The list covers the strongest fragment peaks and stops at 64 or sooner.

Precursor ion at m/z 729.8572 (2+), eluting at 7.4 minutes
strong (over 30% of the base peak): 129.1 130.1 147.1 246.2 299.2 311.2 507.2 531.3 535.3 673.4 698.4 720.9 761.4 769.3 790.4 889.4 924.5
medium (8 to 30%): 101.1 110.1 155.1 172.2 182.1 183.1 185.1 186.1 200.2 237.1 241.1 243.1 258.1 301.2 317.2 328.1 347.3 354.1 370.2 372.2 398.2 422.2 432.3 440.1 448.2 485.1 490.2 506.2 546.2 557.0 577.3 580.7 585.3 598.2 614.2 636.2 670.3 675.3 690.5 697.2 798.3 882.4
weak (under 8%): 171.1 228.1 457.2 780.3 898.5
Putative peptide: QAQELVDENDGLK [99%]
Theoretical neutral mass: 1457.6998 Da
Mass error: +0.0 ppm
Matched intensity: 35%
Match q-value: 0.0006
Precursor neutral mass: 1457.700 Da
Order not shown by the fragments: Q1-A2, G11-L12
Labelled peaks: 101.1 a(1), 129.1 y(1)-H2O, 147.1 y(1), 172.2 a(2), 182.1 b(2)-H2O, 200.2 b(2), 299.2 y(3)-H2O, 311.2 b(3)-NH3, 317.2 y(3), 328.1 b(3), 432.3 y(4), 457.2 b(4), 546.2 y(5), 675.3 y(6), 720.9 precursor-H2O++, 790.4 y(7), 889.4 y(8)

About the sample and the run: The sample was digested using trypsin. Recorded on Orbitrap Fusion Lumos. Fragment m/z values are accurate only to about 0.5.